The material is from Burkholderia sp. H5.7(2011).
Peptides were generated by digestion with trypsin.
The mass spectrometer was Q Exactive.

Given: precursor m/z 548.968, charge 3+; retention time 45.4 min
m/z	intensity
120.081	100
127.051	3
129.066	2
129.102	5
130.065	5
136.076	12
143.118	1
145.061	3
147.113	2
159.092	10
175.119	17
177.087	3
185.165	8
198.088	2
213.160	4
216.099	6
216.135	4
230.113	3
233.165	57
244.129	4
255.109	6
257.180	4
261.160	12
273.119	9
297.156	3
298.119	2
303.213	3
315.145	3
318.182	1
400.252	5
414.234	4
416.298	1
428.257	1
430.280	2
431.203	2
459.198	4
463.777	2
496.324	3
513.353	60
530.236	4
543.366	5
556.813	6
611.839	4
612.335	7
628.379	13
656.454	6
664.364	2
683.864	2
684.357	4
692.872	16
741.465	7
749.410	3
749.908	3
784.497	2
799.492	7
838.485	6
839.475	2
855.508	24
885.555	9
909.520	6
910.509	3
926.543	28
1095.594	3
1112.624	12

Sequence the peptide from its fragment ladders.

Precursor m/z 548.968, charge 3+, neutral mass 1643.882 Da.

y-ion ladder, read starting at the C-terminus, from H2O plus a proton (19.018):
y1 175.119: +156.101 = R
y2 303.213: +128.094 = K
y3 416.298: +113.085 = L/I
y4 513.353: +97.055 = P
y5 628.379: +115.026 = D
y6 741.465: +113.086 = L/I
y7 855.508: +114.043 = N
y8 926.543: +71.035 = A
y9 1112.624: +186.081 = W
From the last y ion up to MH+: 532.27 = a gap of unknown composition

b series, read from the N-terminus, beginning at a proton (1.007):
b2 261.160: +260.153 = a gap that could be F + L/I
b3 318.182: +57.022 = G

b 318.182 plus y 1112.624 differs from the neutral mass plus two protons by 215.09 = a gap that could be N + T, or Q + S

Partial sequence: <260.153>G<215.09>WANLDPLKR. Each L may be isoleucine.

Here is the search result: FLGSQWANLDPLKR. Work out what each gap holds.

- FL: calculated 260.152, observed 260.153
- SQ: calculated 215.091, observed 215.09
Its calculated mass is 1643.878 Da, and the precursor gives 1643.882.

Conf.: high, 99%
Ion assignments: 175.119 -> y1+ | 303.213 -> y2+ | 416.298 -> y3+ | 513.353 -> y4+ | 257.180 -> y4++ | 628.379 -> y5+ | 741.465 -> y6+ | 855.508 -> y7+ | 428.257 -> y7++ | 926.543 -> y8+ | 463.777 -> y8++ | 1112.624 -> y9+ | 556.813 -> y9++ | 664.364 -> y11++ | 692.872 -> y12++ | 749.410 -> y13++ | 261.160 -> b2+ | 318.182 -> b3+ | 496.324 -> y4-NH3+ | 838.485 -> y7-NH3+ | 909.520 -> y8-NH3+ | 1095.594 -> y9-NH3+ | 611.839 -> y10-H2O++ | 612.335 -> y10-NH3++ | 683.864 -> y12-H2O++ | 684.357 -> y12-NH3++ | 233.165 -> a2+ | 127.051 -> int. GS-H2O | 145.061 -> int. GS | 198.088 -> int. SQ-H2O | 216.099 -> int. SQ | 255.109 -> int. GSQ-H2O | 273.119 -> int. GSQ | 315.145 -> int. QW | 459.198 -> int. GSQW | 120.081 -> imm F | 159.092 -> imm W | 749.908 -> y13++ isotope